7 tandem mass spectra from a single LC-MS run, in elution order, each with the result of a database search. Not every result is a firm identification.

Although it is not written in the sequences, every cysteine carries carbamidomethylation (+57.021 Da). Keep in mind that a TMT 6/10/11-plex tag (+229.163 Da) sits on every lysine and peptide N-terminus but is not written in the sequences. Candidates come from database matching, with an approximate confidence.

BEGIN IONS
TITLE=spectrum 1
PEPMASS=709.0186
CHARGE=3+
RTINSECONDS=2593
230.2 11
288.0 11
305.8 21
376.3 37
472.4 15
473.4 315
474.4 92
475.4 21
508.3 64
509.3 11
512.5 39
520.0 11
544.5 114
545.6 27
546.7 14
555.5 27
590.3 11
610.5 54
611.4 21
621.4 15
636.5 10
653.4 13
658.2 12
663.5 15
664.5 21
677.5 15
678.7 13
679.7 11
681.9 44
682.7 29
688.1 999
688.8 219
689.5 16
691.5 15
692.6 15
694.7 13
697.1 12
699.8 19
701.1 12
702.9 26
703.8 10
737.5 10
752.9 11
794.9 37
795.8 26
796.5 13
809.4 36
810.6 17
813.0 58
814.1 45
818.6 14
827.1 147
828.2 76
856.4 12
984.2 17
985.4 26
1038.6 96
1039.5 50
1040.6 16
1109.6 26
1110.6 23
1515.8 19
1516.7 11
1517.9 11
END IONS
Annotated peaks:
305.8 → y3++
376.3 → y1
473.4 → y2
474.4 → y2 M+1
508.3 → b2
509.3 → b2 M+1
544.5 → y7++
555.5 → b8++
610.5 → y3
611.4 → y3 M+1
809.4 → y12++
827.1 → b12++
1038.6 → b7
1039.5 → b7 M+1
1109.6 → b8
1110.6 → b8 M+1
Call: YN[Deamidated]LSNTN[Deamidated]ACM[Oxidation]VHPK, probability 80%; else YN[Deamidated]LSN[Deamidated]TNACM[Oxidation]VHPK, probability 20%

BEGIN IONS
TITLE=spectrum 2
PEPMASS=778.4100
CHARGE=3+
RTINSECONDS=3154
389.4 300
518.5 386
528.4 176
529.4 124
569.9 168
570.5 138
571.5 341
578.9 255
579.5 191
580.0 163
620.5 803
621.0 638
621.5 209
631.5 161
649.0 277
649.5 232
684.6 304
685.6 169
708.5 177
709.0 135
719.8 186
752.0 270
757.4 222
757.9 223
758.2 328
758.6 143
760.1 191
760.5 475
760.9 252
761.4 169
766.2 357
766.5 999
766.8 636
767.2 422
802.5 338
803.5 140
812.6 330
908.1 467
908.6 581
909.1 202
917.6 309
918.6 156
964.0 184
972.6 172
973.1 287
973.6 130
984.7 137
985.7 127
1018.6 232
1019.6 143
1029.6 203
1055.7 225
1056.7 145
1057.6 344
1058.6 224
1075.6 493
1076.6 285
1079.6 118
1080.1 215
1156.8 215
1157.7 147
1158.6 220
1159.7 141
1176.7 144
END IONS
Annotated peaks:
389.4 → y3
518.5 → y4
571.5 → b3
620.5 → b10-H2O++
631.5 → y5
649.0 → b11-H2O++
684.6 → b4
685.6 → b4 M+1
708.5 → b12++
760.9 → y15++
766.2 → b13++
802.5 → y7
803.5 → y7 M+1
812.6 → b5
908.1 → b16++
917.6 → y8
918.6 → y8 M+1
972.6 → b17++
984.7 → b7
1018.6 → y9
1019.6 → y9 M+1
1055.7 → b8
1056.7 → b8 M+1
1075.6 → y10
1076.6 → y10 M+1
1079.6 → b19++
1156.8 → b9
1157.7 → b9 M+1
1176.7 → y11
Call: DLILQGDATTGTDGNLELTR isolated at M+1, probability 99%

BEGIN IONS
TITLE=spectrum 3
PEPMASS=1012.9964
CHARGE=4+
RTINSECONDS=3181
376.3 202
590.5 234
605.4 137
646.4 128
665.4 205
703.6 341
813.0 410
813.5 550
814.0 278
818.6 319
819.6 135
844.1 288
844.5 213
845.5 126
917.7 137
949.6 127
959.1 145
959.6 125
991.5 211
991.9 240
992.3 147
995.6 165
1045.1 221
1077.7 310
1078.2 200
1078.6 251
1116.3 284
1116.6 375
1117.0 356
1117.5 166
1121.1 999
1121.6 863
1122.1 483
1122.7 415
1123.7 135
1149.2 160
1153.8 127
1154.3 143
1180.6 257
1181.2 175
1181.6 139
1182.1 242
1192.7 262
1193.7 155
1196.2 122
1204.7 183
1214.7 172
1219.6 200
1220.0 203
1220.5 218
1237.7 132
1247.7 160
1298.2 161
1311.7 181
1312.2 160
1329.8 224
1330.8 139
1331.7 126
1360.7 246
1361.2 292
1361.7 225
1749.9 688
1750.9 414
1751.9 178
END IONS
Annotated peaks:
376.3 → y1
590.5 → y3
605.4 → b3
665.4 → y9++
703.6 → y4
813.5 → b11++
818.6 → y5
819.6 → y5 M+1
917.7 → y6
959.1 → b13++
991.9 → b22+++
995.6 → b6
1045.1 → b23+++
1077.7 → y7
1078.2 → b24+++
1116.6 → b25+++
1180.6 → b17++
1192.7 → y8
1193.7 → y8 M+1
1237.7 → b18++
1329.8 → y9
1330.8 → y9 M+1
1360.7 → b20++
Call: YPN[Deamidated]QVYYRPVDQYSNQNNFVHDCVN[Deamidated]ITIK, probability 80%

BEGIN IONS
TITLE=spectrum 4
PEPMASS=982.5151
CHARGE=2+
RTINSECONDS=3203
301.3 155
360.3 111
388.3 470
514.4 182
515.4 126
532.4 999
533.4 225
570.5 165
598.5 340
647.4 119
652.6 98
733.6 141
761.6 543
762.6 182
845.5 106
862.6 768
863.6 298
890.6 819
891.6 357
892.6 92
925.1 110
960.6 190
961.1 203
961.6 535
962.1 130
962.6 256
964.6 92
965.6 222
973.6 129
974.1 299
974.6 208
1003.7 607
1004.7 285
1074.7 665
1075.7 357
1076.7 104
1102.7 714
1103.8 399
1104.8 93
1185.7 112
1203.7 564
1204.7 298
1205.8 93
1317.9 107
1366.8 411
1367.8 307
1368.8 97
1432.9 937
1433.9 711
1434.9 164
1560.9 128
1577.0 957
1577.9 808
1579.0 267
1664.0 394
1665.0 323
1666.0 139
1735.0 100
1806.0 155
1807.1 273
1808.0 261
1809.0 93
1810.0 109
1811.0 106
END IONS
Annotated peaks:
301.3 → b1
360.3 → a2
388.3 → b2
514.4 → y4-H2O
532.4 → y4
533.4 → y4 M+1
570.5 → a4
598.5 → b4
647.4 → y5
733.6 → a5
761.6 → b5 or y6
845.5 → y7-NH3
862.6 → y7
863.6 → y7 M+1
890.6 → b6
891.6 → b6 M+1
961.6 → y8
973.6 → parent-H2O++
1003.7 → b7
1004.7 → b7 M+1
1074.7 → y9
1075.7 → y9 M+1
1102.7 → b8
1103.8 → b8 M+1
1185.7 → y10-H2O
1203.7 → y10
1204.7 → y10 M+1
1317.9 → b10
1366.8 → y11
1367.8 → y11 M+1
1432.9 → b11
1433.9 → b11 M+1
1560.9 → b12
1577.0 → y13
1577.9 → y13 M+1
1664.0 → y14
1665.0 → y14 M+1
Call: ASPIYELVTNN[Deamidated]QTQR, probability 95%

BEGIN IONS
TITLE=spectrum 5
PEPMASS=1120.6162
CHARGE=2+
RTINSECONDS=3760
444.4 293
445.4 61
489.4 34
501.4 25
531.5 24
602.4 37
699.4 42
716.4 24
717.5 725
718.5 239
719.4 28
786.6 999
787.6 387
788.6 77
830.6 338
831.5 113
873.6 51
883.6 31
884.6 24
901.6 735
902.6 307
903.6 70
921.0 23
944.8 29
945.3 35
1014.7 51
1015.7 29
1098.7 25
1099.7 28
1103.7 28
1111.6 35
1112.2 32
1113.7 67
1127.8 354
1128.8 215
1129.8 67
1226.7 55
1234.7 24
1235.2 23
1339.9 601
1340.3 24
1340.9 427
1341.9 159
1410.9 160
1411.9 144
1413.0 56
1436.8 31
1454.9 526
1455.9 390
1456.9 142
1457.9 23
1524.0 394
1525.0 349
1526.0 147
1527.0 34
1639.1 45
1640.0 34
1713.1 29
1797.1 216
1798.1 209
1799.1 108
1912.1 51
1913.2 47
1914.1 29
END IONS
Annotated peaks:
444.4 → b2
445.4 → b2 M+1
501.4 → b3
602.4 → b4
699.4 → b5-H2O
717.5 → b5
718.5 → b5 M+1
786.6 → y7
787.6 → y7 M+1
830.6 → b6
831.5 → b6 M+1
873.6 → a7
901.6 → y8 or b7
1014.7 → y9
1015.7 → y9 M+1
1111.6 → parent-H2O++
1113.7 → b9
1127.8 → y10
1128.8 → y10 M+1
1226.7 → b10
1339.9 → y12
1410.9 → y13
1411.9 → y13 M+1
1436.8 → b12-H2O
1454.9 → b12
1455.9 → b12 M+1
1524.0 → y14
1525.0 → y14 M+1
1639.1 → y15
1640.0 → y15 M+1
1797.1 → y17
1798.1 → y17 M+1
1912.1 → y18
1913.2 → y18 M+1
Call: VN[Deamidated]GTDLAPDLLN[Deamidated]GSQLILR, probability 98%

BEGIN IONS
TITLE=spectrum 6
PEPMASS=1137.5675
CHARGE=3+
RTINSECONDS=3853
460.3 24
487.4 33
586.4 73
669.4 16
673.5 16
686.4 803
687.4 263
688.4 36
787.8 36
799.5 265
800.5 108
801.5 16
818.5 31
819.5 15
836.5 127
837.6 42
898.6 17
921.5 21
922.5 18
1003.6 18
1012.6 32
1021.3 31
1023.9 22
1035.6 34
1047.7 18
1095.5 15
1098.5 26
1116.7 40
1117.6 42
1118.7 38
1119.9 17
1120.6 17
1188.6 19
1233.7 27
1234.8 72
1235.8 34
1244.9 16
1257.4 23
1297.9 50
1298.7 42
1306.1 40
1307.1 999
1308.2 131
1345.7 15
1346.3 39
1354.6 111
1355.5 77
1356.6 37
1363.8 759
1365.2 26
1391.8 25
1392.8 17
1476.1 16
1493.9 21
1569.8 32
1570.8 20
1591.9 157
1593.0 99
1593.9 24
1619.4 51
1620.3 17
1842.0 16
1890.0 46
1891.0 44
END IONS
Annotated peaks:
460.3 → y3
487.4 → b3
586.4 → b4
686.4 → y5
687.4 → y5 M+1
799.5 → y6
800.5 → y6 M+1
818.5 → b6-H2O
819.5 → b6-H2O M+1
836.5 → b6
837.6 → b6 M+1
898.6 → y7
921.5 → b16++
1012.6 → y8
1118.7 → b9
1119.9 → b9 M+1
1233.7 → b10
1297.9 → b23-H2O++
1307.1 → b23++
1354.6 → b24-H2O++
1391.8 → b12
1392.8 → b12 M+1
1569.8 → y13
1570.8 → y13 M+1
1591.9 → b14
1593.0 → b14 M+1
1842.0 → b16
Call: SAVVSYPNADSATVSYDVDLDNVLPEWVR, probability 99%

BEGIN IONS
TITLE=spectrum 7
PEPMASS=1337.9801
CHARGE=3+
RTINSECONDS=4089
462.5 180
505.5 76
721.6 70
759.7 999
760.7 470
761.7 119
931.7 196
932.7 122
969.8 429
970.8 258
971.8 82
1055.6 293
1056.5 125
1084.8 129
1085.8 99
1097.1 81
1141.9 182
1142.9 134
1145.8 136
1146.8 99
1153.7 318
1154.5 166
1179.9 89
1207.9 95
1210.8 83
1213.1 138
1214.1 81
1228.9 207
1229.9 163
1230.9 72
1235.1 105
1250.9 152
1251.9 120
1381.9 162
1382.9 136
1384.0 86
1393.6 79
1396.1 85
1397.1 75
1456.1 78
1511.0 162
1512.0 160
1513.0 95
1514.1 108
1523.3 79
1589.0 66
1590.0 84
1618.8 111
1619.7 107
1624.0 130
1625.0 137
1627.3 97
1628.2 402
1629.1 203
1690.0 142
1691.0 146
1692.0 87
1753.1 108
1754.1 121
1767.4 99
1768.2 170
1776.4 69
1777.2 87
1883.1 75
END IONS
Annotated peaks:
462.5 → y3
759.7 → y6
760.7 → y6 M+1
969.8 → y8
970.8 → y8 M+1
1084.8 → y9
1085.8 → y9 M+1
1141.9 → y10
1142.9 → y10 M+1
1179.9 → b8
1210.8 → y11-H2O
1213.1 → b19++
1228.9 → y11
1229.9 → y11 M+1
1250.9 → b9
1381.9 → b10
1382.9 → b10 M+1
1456.1 → b24-H2O++
1511.0 → b11
1512.0 → b11 M+1
1589.0 → y14
1624.0 → b12
1625.0 → b12 M+1
1690.0 → y15
1691.0 → y15 M+1
1753.1 → b13
1754.1 → b13 M+1
Call: ITYVEN[Deamidated]QTAMELEEQVTLTCEASGDPIPSITWR, probability 65%; else ITYVENQ[Deamidated]TAMELEEQVTLTCEASGDPIPSITWR, probability 10%

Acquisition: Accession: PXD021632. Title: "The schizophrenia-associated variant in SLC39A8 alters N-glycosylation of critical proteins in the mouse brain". The sample: organism: Mus musculus; material: cerebral cortex; time: adult; extract: N-glycopeptides (HILIC and multi-lectin enrichment, PNGase F deglycosylated); fraction: 8. The digest was prepared with trypsin. Fragmentation: CID; instrument: Orbitrap Fusion Lumos. Fragments were measured at unit resolution, so match them within 0.5 m/z.